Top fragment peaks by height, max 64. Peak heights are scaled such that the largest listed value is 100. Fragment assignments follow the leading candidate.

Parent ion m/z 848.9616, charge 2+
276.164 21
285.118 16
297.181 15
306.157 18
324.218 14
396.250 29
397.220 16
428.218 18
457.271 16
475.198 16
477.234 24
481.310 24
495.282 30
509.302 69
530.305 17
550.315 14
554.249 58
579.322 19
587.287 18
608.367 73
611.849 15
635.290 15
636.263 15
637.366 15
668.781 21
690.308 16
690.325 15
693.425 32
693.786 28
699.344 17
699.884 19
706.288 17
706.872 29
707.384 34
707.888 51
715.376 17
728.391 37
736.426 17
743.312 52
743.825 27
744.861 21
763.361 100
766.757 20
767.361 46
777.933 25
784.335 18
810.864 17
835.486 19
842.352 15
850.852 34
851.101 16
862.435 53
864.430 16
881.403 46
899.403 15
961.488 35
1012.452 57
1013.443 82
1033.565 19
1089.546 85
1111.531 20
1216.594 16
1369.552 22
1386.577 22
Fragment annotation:
m/z 276.164: y2+
m/z 477.234: y4+
m/z 481.310: a6+
m/z 509.302: b6+
m/z 608.367: b7+
m/z 699.884: y14++
m/z 728.391: y15++
m/z 736.426: b9+
m/z 763.361: y7+
m/z 777.933: y16++
m/z 835.486: b10+
m/z 862.435: y8+
m/z 961.488: y9+
m/z 1089.546: y11+
Suggested sequence: AAVGPLVGAVVQGTNSTR - confident
PTMs: none
Formula: C72H125N23O24
Calculated monoisotopic mass: 1695.9268 Da
Error: -10.7 ppm
Explained intensity: 33%
Peptide ends: one end was not made by the enzyme

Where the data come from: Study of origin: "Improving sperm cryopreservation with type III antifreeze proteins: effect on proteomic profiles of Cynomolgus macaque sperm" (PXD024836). Cleaved with trypsin. Instrument of acquisition: timsTOF Pro.